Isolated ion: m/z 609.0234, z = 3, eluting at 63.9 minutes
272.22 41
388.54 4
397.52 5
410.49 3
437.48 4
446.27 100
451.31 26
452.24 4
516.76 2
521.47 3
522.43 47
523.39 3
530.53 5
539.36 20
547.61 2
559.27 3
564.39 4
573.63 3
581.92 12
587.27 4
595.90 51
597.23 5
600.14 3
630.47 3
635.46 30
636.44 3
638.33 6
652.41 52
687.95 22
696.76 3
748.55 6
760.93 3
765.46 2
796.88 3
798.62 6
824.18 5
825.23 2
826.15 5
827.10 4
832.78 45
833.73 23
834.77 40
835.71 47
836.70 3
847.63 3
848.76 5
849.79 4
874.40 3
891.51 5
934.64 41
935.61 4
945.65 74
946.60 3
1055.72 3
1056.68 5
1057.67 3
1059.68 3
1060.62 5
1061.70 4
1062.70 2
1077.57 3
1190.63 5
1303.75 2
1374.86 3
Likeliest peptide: [TMTpro]-RNNSDWLLAK[TMTpro]
Reliability: 99%
Bond coverage: 5 of 9; Measured neutral mass: 1824.048 Da; Order taken from the database: R1-D5
Matched peaks: 446.27 b5++, 451.31 y1, 452.24 y1 iso1, 522.43 y2, 523.39 y2 iso1, 539.36 b6++, 595.90 b7++, 635.46 y3, 636.44 y3 iso1, 652.41 b8++, 687.95 b9++, 748.55 y4, 874.40 b5-NH3, 891.51 b5, 934.64 y5, 935.61 y5 iso1, 1077.57 b6, 1190.63 b7, 1303.75 b8, 1374.86 b9

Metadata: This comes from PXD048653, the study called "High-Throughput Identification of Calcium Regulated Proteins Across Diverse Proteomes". The material is from Homo sapiens. Proteome integral solubility alteration (PISA) thermal stability assays were used to find proteins whose thermostability changes with calcium, across human cell lysate, yeast lysate and mouse mitochondria. In these runs, HEK293T lysates treated with EGTA, calcium, magnesium or calcium plus magnesium were heated over a 42-62 °C gradient, and the soluble fractions were TMTpro-multiplexed and fractionated. HEK293T lysate mixed with EGTA, CaCl2, MgCl2 or both, heated 42-62 °C, soluble fraction collected; reduced, alkylated, SP3 cleanup, LysC/trypsin digestion, TMTpro labelling, fractionation; Orbitrap Eclipse LC-MS/MS. Recorded for this sample: strain: HEK293T; material: cell lysate, soluble fraction after heating; treatment: thermal gradient 42-62 °C (PISA); fraction: 2. Cleaved with trypsin. Acquired on Orbitrap Eclipse with CID. Low-resolution MS/MS; allow 0.5 m/z on fragment masses.